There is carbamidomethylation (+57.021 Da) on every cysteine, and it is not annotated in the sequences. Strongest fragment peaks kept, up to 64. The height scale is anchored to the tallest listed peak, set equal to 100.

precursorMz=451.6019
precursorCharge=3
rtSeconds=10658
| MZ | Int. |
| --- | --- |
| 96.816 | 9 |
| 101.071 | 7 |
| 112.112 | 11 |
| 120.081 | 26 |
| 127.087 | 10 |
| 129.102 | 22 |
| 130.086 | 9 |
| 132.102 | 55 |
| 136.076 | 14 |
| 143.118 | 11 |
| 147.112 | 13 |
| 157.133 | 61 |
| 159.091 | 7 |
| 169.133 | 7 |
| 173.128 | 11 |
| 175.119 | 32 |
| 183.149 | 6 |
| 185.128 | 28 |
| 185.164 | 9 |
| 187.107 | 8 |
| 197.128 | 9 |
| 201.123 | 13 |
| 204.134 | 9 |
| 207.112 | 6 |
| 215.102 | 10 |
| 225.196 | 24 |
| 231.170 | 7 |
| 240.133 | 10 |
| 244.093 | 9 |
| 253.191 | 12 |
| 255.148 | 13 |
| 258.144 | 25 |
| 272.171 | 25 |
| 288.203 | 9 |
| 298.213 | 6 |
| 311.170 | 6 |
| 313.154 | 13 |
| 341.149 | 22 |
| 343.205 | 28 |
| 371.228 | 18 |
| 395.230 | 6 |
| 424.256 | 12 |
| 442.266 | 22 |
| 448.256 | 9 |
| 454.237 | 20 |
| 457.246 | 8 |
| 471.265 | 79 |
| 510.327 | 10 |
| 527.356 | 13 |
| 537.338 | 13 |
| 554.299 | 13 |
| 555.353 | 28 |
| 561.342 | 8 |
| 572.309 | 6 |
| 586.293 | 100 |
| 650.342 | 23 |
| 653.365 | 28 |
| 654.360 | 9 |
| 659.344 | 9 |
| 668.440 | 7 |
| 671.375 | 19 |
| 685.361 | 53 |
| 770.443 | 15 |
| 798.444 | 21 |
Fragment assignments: 175.12: y1 +R; 272.17: y2 +P; 343.21: y3 +A; 471.27: y4 +Q; 586.29: y5 +D; 685.36: y6 +V; 798.44: y7 +L; 185.13: b2 +AL; 298.21: b3 +L; 442.27: b5 +SG; 555.35: b6 +L; 668.44: b7 +L; 255.15: y2-NH3; 454.24: y4-NH3; 424.26: b5-H2O; 537.34: b6-H2O; 157.13: a2; 527.36: a6; 173.13: internal-LS-CO; 187.11: internal-VD-CO; 201.12: internal-LS; 215.10: internal-VD; 240.13: internal-LSG-H2O; 244.09: internal-DQ; 258.14: internal-LSG; 371.23: internal-LLSG; 101.07: Q immonium
Sequence: ALLSGLLVDQAPR, 0.99
Modified residues: none; Formula: C60H105N17O18; Mass error: +1.1 ppm; Intensity explained: 58%; Cleavages seen: 10 of 12; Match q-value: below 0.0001; Measured neutral mass: 1351.784 Da; Order taken from the database: A1-L2, S4-G5

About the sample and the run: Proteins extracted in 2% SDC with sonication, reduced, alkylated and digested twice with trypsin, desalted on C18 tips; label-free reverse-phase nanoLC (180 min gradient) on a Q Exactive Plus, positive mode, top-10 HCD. Recorded for this sample: organism: Synechococcus; treatment: uninfected. Digestion of the proteins employed trypsin. Note that fragmentation was by HCD.